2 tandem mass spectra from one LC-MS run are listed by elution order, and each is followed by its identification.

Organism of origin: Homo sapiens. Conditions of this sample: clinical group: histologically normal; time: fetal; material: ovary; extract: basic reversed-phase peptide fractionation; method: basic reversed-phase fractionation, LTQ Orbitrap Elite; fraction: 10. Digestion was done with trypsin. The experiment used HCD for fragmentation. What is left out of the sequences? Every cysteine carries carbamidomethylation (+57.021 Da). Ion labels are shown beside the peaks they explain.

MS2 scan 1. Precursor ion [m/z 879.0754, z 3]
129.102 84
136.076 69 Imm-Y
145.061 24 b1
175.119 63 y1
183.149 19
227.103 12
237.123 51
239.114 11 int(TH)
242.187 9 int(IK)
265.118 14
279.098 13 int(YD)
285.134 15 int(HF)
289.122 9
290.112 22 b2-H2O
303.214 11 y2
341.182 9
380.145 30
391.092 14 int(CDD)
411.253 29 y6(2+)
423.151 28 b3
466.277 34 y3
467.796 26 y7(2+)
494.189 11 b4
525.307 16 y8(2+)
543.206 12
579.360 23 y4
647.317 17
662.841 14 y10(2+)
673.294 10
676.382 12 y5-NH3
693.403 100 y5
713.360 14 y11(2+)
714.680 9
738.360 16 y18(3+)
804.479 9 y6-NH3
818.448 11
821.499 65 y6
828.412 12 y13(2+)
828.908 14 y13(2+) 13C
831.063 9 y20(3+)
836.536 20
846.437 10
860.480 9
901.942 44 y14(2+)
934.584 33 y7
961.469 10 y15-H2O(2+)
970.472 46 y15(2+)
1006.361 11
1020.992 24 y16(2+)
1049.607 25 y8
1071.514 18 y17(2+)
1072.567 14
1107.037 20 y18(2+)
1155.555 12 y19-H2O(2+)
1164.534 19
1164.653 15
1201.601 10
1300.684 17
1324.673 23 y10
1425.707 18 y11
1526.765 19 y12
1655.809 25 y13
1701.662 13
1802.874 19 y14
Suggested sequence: [+43.0058]-TYDATTHFETTCDDIKNIYKR
Conf.: confident
Modifications: carbamylation on the N-terminus
Elemental formula: C113H171N31O40S
Error: +0.9 ppm
From protein: Rab GDP dissociation inhibitor beta (GDI2, P50395)
Position in protein: 403-423

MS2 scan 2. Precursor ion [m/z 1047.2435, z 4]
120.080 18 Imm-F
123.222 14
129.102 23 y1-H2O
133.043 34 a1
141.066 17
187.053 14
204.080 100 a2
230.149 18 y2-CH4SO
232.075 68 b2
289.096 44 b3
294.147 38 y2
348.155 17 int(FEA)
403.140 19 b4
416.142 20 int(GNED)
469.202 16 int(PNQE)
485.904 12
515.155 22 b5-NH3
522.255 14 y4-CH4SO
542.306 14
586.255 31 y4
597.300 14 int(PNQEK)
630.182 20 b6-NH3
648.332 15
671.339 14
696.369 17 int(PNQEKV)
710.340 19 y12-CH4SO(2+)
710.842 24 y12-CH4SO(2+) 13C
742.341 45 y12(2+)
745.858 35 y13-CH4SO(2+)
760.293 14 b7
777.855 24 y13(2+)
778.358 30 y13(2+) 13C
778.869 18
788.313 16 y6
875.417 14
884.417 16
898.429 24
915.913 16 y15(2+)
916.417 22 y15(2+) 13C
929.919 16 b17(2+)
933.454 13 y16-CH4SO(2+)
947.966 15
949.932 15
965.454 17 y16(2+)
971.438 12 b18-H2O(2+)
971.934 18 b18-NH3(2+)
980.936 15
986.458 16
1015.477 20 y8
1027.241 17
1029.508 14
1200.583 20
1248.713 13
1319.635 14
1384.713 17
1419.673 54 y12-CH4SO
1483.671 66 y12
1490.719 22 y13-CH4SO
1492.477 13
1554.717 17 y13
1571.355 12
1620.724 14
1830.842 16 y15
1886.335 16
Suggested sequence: CAGNEDIITLRAEDNADTLALVFEAPNQEKVSDYEM[+15.9949]K
Conf.: fairly confident
Modifications: oxidation on M36
Elemental formula: C177H281N47O66S2
Error: -1.7 ppm
From protein: Proliferating cell nuclear antigen (PCNA, P12004)
Position in protein: 81-117